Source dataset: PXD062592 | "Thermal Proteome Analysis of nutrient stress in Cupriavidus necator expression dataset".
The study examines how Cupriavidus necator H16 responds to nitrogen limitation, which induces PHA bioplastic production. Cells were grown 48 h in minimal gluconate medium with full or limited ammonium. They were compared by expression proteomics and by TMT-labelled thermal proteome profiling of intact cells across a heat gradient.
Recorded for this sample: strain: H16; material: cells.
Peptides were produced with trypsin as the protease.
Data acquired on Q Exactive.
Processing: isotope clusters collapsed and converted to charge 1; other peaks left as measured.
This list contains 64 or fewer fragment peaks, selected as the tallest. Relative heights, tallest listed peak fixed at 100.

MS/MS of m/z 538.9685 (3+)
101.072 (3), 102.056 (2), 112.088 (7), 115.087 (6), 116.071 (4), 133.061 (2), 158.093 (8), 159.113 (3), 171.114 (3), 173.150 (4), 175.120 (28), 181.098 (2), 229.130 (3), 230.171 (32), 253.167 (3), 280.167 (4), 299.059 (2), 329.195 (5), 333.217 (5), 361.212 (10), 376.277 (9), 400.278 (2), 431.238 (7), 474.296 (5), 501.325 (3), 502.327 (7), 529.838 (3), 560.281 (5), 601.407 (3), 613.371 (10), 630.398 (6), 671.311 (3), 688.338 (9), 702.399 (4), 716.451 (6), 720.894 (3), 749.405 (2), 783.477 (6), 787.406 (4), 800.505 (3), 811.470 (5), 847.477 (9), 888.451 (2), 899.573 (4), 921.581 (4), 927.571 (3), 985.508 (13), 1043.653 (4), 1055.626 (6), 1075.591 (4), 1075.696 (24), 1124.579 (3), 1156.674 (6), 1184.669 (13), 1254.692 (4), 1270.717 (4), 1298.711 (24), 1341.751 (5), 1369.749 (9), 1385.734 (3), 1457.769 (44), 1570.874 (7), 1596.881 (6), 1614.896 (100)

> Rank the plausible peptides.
{"[TMT6plex]-MIRPTVQENAAR": "99%"}

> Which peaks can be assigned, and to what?
175.120 -> y1; 431.238 -> y4; 560.281 -> y5; 688.338 -> y6; 787.406 -> y7; 888.451 -> y8; 985.508 -> y9; 1254.692 -> y11; 361.212 -> b1; 474.296 -> b2; 630.398 -> b3; 927.571 -> b6; 1055.626 -> b7; 1184.669 -> b8; 1298.711 -> b9; 1369.749 -> b10; 720.894 -> b11²⁺; 158.093 -> y1-NH3; 229.130 -> y2-NH3; 671.311 -> y6-NH3; 1124.579 -> y10-NH3; 613.371 -> b3-NH3; 811.470 -> b5-NH3; 333.217 -> a1; 899.573 -> a6; 1156.674 -> a8; 1270.717 -> a9; 1341.751 -> a10; 1614.896 -> precursor; 101.072 -> Imm-Q; 102.056 -> Imm-E; 112.088 -> Imm-R-NH3; 230.171 -> intact tag

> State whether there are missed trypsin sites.
Count: 0.

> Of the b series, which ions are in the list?
b1, b2, b3, b6, b7, b8, b9, b10 and b11.